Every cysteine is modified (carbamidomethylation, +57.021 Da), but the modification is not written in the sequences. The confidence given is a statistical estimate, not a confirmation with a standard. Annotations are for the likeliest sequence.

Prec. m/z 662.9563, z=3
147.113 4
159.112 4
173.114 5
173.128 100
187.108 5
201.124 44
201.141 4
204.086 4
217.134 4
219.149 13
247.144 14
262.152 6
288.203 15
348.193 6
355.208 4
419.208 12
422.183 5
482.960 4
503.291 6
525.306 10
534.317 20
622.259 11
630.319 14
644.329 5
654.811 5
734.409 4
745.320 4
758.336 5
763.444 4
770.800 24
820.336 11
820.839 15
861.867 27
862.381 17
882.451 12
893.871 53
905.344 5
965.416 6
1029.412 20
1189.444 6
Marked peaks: y3 at 422.183, y5 at 622.259, y8 at 1029.412, y9 at 1189.444, y12^2 at 770.800, y13^2 at 820.336, y14^2 at 893.871, b2 at 201.124, b3 at 348.193, y8-CH4SO at 965.416, y14-CH4SO^2 at 861.867, a2 at 173.128, int VF-CO at 219.149, int VF at 247.144, y13^2+i at 820.839
Best match: TVFVVDHCPYM(ox)AESCR
Chance of being right: 90%
Mods: oxidation on M11
Formula: C84H127N23O27S3
Precursor error: +1.9 ppm
Cleavages seen: 7 of 15
From protein: Integrator complex subunit 13 (INTS13, Q9NVM9)
Position in protein: 10-25
Species: Homo sapiens
Neutral mass: 1985.847 Da
Order not fixed by the main ion series: T1-V2, V5-H7, P9-M11, A12-E13, S14-R16

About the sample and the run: The sample was prepared from Homo sapiens. Experimental condition: strain: U2OS; extract: His10-SUMO-2 conjugate purification (denaturing). Enzyme: trypsin. These are HCD spectra.